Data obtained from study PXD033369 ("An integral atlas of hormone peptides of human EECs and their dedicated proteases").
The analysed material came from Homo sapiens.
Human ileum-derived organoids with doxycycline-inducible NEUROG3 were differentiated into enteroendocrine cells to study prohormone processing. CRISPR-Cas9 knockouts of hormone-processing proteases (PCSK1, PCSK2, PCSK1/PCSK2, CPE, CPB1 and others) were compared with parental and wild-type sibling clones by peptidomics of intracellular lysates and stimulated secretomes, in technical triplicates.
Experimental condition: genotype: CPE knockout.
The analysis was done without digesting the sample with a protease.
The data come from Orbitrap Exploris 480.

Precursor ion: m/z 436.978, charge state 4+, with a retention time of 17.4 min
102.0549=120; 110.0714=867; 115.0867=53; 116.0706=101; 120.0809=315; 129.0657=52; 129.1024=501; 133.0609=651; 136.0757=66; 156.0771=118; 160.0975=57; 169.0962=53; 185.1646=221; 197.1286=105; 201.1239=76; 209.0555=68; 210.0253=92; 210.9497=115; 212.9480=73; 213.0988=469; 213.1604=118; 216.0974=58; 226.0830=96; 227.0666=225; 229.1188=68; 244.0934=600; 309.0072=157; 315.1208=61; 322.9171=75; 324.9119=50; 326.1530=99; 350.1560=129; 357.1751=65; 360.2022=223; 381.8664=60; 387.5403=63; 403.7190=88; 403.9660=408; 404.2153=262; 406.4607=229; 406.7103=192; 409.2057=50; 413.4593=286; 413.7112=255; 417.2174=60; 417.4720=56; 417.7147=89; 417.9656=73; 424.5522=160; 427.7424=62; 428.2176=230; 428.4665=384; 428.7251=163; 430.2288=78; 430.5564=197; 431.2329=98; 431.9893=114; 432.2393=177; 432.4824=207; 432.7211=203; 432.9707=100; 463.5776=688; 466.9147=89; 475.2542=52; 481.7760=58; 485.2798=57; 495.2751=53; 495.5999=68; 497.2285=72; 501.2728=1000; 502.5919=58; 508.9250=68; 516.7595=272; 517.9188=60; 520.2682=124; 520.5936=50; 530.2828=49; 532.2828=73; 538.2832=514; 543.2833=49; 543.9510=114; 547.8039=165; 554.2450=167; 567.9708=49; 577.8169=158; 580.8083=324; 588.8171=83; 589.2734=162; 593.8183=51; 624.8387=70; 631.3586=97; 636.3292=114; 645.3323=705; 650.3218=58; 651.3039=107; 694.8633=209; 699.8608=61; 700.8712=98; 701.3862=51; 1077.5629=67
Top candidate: DQIVEKGRPAPGFHHG 0.99
Elemental formula: C77H117N25O22; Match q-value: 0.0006; Protein: Far upstream element-binding protein 1 (FUBP1, Q96AE4); Protein positions: 165-180; Taxon: Homo sapiens; Precursor neutral mass: 1743.883 Da; Residues the ladder does not order: G7-A10, H15-G16
Fragment annotation: 102.0549 = imm. E, 110.0714 = imm. H, 120.0809 = imm. F, 169.0962 = PA internal, 185.1646 = IV-CO internal, 201.1239 = VE-CO internal, 213.0988 = y2, 213.1604 = IV internal, 216.0974 = a2, 226.0830 = b2-H2O, 227.0666 = b2-NH3, 229.1188 = VE internal, 244.0934 = b2, 326.1530 = y6²⁺, 350.1560 = y3, 357.1751 = b3, 387.5403 = y11³⁺, 430.5564 = y12³⁺, 432.4824 = precursor-H2O⁴⁺, 432.7211 = precursor-NH3⁴⁺, 432.9707 = precursor-NH3⁴⁺ isotope, 463.5776 = y13³⁺, 497.2285 = y4, 501.2728 = y14³⁺, 516.7595 = y10²⁺, 543.9510 = y15³⁺, 547.8039 = b10²⁺, 554.2450 = y5, 580.8083 = y11²⁺, 624.8387 = b12²⁺, 636.3292 = y12-H2O²⁺, 645.3323 = y12²⁺, 651.3039 = y6, 694.8633 = y13²⁺, 1077.5629 = b10-NH3